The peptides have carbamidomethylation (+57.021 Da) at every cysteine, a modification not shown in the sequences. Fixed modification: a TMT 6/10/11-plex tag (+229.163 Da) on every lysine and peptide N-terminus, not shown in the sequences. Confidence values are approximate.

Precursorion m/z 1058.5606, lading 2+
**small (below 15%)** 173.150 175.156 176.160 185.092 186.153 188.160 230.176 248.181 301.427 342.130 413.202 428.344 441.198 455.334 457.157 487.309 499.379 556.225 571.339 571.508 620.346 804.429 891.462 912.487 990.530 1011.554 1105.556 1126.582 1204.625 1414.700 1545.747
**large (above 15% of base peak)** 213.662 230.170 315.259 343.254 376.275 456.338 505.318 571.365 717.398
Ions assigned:
376.275,y1
505.318,y2
620.346,y3
717.398,y4
804.429,y5
891.462,y6
990.530,y7
1105.556,y8
1204.625,y9
1545.747,y12
343.254,b1
456.338,b2
571.365,b3
912.487,b6
1011.554,b7
1126.582,b8
487.309,y2-H2O
315.259,a1
428.344,a2
185.092,int. SP
342.130,int. DPE
441.198,int. PEDV
457.157,int. DPED
556.225,int. PEDVD
230.170,intact tag
Suggested sequence: LLDPEDVDVSSPDEK
ID confidence: firm, 99%
Mods: only the fixed ones
Elemental formula: C86[13C]8H152N18[15N]2O34
Theoretical neutral mass: 2115.0989 Da
Precursor error: +3.7 ppm
Explained intensity: 85%
Cleavages seen: 12 of 14
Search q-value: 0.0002
Protein's organism: Mus musculus

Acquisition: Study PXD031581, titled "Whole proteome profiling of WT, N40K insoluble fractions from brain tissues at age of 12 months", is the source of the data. The sample originates from Mus musculus. The sample: run type: fraction series; material: hippocampus; time: 12 months of age; extract: RIPA-insoluble fraction (8 M urea, 2% SDS); tmt mix: wild type and N40K transgenic; fraction: 28. The digest was prepared with trypsin. Fragmentation was carried out by HCD, with Q Exactive HF as the instrument.